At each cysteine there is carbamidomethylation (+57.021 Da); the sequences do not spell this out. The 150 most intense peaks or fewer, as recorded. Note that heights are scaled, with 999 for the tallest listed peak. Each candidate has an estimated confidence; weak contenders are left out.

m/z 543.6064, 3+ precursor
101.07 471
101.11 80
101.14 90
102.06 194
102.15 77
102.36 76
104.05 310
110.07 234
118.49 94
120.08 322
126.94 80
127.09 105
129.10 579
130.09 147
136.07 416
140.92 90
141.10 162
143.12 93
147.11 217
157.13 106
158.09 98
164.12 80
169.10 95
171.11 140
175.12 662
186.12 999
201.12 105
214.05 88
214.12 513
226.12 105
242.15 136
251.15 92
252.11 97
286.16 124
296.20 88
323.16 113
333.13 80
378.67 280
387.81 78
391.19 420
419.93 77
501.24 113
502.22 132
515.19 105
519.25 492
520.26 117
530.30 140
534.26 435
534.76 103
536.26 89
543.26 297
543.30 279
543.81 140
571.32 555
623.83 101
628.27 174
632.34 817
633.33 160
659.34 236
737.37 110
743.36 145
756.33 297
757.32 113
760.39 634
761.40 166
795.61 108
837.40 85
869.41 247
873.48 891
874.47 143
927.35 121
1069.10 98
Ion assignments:
101.07  immonium Q
102.06  immonium E
104.05  immonium M
110.07  immonium H
158.09  y1-NH3
175.12  y1
242.15  LQ internal
251.15  HL internal
378.67  b6++
391.19  y3
501.24  y4-H2O
502.22  y4-NH3
515.19  b4
519.25  y4
520.26  y4 13C
628.27  b5
632.34  y5
633.33  y5 13C
743.36  y6-NH3
756.33  b6
760.39  y6
761.40  y6 13C
869.41  b7
873.48  y7
874.47  y7 13C
Rank 1: TM(ox)EHLQLQLQSER
Certainty: near certain
Other possibilities: none found
Modifications: oxidation on M2
Monoisotopic mass: 1627.7988 Da
Mass error: -0.9 ppm
Cleavages seen: 8 of 12
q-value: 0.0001
Protein match: Uncharacterized protein (AXG93_2145s1670, A0A176VYI5)
Protein positions: 196-208
Protein's organism: Marchantia polymorpha

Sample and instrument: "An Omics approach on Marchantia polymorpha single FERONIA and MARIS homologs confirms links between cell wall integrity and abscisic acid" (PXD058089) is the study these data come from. Sampled organism(s): Marchantia polymorpha. Recorded for this sample: run type: fraction series; material: thallus with rhizoids; pooled conditions: Tak-1, Tak-2, Mpfer-1, Mpmri-1; extract: strong cation exchange fractionation; fraction: SCX fraction 8. Proteins were proteolysed with trypsin. Mass spectrometer: Q Exactive Plus. Fragmentation method: HCD.